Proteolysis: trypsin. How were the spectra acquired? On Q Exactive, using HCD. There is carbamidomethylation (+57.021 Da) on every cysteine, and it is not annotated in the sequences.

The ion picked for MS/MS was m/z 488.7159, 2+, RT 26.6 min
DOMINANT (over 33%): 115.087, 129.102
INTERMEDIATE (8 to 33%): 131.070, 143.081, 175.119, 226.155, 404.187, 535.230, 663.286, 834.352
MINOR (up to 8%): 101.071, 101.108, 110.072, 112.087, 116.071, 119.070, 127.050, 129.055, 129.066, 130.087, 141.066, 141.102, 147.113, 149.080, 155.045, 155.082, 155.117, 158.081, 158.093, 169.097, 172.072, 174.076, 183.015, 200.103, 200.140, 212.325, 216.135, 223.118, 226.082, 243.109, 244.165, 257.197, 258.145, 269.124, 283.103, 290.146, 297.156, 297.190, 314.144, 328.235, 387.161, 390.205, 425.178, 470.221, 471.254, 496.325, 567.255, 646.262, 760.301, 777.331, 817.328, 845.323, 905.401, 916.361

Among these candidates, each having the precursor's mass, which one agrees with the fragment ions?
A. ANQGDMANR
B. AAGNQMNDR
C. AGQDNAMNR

The answer is B. For the b and y ions, the match counts are 4 for A, 10 for B and 3 for C.

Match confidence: confident, 99%
Interpreted peaks: 175.119 is y1, 290.146 is y2, 404.187 is y3, 535.230 is y4, 663.286 is y5, 777.331 is y6, 834.352 is y7, 143.081 is b2, 200.103 is b3, 314.144 is b4, 158.093 is y1-NH3, 387.161 is y3-NH3, 646.262 is y5-NH3, 760.301 is y6-NH3, 817.328 is y7-NH3, 425.178 is b5-NH3, 115.087 is a2, 129.066 is internal AG, 172.072 is internal GN, 243.109 is internal NQ, 101.071 is imm Q, 112.087 is imm R-NH3